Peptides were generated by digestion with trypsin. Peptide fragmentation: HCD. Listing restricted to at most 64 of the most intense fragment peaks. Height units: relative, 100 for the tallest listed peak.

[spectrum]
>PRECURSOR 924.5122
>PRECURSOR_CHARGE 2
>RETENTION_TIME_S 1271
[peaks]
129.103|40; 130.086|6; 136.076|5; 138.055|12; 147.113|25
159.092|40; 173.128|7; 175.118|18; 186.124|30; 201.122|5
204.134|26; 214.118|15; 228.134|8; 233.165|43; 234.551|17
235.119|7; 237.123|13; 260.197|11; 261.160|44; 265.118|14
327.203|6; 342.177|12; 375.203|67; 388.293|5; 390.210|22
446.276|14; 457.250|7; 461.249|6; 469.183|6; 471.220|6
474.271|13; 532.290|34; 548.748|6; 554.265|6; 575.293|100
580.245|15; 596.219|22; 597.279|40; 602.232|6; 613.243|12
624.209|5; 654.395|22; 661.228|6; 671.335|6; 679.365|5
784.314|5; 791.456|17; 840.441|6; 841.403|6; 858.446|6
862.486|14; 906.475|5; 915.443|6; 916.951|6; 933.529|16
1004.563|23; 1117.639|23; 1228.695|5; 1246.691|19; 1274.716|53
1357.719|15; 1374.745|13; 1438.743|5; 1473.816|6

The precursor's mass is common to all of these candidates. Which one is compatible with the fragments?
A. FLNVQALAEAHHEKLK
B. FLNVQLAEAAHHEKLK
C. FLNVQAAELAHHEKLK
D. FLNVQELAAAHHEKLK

Selected: D, FLNVQELAAAHHEKLK. Totals of matched b and y ions: 12 for A, 13 for B, 12 for C and 15 for D.

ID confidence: 99%
Labelled peaks: 147.113 = y1, 260.197 = y2, 388.293 = y3, 654.395 = y5, 791.456 = y6, 862.486 = y7, 933.529 = y8, 1004.563 = y9, 1117.639 = y10, 1246.691 = y11, 1374.745 = y12, 1473.816 = y13, 261.160 = b2, 375.203 = b3, 474.271 = b4, 129.103 = y1-H2O, 130.086 = y1-NH3, 1357.719 = y12-NH3, 679.365 = y12-NH3++, 233.165 = a2, 446.276 = a4, 214.118 = internal-AAA, 327.203 = internal-LNV, 342.177 = internal-NVQ, 471.220 = internal-NVQE